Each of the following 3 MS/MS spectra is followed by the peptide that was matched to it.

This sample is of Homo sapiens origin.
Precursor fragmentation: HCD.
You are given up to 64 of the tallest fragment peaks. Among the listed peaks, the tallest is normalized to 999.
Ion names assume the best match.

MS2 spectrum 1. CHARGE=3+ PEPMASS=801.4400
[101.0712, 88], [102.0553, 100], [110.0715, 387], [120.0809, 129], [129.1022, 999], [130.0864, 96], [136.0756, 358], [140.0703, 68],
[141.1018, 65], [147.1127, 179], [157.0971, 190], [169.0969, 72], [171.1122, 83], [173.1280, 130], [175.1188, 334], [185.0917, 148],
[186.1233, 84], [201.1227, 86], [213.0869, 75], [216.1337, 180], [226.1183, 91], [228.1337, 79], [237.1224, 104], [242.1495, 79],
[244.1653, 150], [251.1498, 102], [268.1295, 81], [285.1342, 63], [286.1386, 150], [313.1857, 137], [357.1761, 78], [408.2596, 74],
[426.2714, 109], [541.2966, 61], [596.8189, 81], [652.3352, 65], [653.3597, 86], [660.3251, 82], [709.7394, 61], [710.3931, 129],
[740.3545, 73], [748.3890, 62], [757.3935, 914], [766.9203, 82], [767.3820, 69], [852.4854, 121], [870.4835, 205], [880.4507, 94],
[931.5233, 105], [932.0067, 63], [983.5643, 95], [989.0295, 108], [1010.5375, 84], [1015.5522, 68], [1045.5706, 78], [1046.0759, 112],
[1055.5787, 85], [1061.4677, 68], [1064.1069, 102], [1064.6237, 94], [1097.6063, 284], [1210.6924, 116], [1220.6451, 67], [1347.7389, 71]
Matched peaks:
175.1188	y1
757.3935	y6
870.4835	y7
983.5643	y8
1097.6063	y9
1210.6924	y10
1347.7389	y11
931.5233	y16++
989.0295	y17++
1045.5706	y18++
185.0917	b2
313.1857	b3
157.0971	b3++
426.2714	b4
541.2966	b5
1055.5787	b10
596.8189	b11++
653.3597	b12++
766.9203	b14++
408.2596	b4-H2O
186.1233	int. GK
216.1337	int. SK
228.1337	int. IN
251.1498	int. LH
101.0712	imm(Q)
102.0553	imm(E)
110.0715	imm(H)
1046.0759	y18++ isotope
Peptide call: PSKLDSGKELHINLIPNKQDR (99%)
Residues whose order the peaks leave open: P1-S2, S6-L10, P16-D20

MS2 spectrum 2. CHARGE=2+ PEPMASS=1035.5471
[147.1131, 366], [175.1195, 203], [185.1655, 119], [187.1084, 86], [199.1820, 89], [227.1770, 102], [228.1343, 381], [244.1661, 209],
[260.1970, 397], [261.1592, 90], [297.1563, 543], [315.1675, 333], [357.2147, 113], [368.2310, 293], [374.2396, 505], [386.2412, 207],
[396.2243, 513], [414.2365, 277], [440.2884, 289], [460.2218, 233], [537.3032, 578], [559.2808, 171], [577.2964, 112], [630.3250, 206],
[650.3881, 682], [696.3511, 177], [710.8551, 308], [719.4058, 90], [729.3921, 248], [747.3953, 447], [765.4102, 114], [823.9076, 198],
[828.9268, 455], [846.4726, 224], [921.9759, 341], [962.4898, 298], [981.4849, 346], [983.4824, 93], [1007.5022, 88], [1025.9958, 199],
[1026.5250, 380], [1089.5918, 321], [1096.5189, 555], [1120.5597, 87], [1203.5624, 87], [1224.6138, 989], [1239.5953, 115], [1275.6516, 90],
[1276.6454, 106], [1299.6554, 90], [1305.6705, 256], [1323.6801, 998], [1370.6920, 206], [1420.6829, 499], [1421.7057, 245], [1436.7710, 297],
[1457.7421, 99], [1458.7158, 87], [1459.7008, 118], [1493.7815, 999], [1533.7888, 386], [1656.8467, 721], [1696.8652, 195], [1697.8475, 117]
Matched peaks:
147.1131	y1
260.1970	y2
374.2396	y3
537.3032	y4
650.3881	y5
765.4102	y6
981.4849	y8
1096.5189	y9
1224.6138	y10
1323.6801	y11
1436.7710	y12
1493.7815	y13
1656.8467	y14
828.9268	y14++
921.9759	y16++
228.1343	b3
315.1675	b4
414.2365	b5
577.2964	b6
747.3953	b8
846.4726	b9
1089.5918	b11
1305.6705	b13
1420.6829	b14
710.8551	b14++
1533.7888	b15
1696.8652	b16
962.4898	b18++
357.2147	y3-NH3
297.1563	b4-H2O
396.2243	b5-H2O
559.2808	b6-H2O
729.3921	b8-H2O
386.2412	a5
719.4058	a8
1026.5250	prec-H2O++
187.1084	int. VS
Peptide call: AGVSVYGIVKDSEDIYNLK (99%)
Residues whose order the peaks leave open: A1-V3, S12-E13

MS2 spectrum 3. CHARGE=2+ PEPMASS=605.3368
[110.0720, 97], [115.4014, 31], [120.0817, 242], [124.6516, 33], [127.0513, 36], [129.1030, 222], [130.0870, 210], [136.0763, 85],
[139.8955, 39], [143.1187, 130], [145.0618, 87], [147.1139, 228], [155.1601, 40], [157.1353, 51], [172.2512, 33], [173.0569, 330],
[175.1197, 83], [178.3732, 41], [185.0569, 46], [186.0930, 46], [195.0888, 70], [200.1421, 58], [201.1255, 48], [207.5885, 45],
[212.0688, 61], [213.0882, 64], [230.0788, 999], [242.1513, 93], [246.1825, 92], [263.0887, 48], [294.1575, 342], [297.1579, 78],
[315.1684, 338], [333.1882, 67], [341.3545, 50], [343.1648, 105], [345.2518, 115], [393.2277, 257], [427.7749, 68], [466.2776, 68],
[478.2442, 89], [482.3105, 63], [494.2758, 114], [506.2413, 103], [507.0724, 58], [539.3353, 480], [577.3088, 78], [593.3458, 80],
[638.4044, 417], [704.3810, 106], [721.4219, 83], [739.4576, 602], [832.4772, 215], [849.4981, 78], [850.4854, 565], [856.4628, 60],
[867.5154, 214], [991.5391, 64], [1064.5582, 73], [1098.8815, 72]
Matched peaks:
147.1139	y1
246.1825	y2
345.2518	y3
482.3105	y4
539.3353	y5
638.4044	y6
739.4576	y7
867.5154	y8
173.0569	b2
230.0788	b3
343.1648	b4
129.1030	y1-H2O
130.0870	y1-NH3
849.4981	y8-H2O
850.4854	y8-NH3
212.0688	b3-H2O
145.0618	a2
315.1684	a4
195.0888	int. GH
201.1255	int. TV
242.1513	int. IQ
294.1575	int. VGH
393.2277	int. VGHV
110.0720	imm(H)
Peptide call: DGGIQTVGHVVK (99%)
Residues whose order the peaks leave open: D1-G2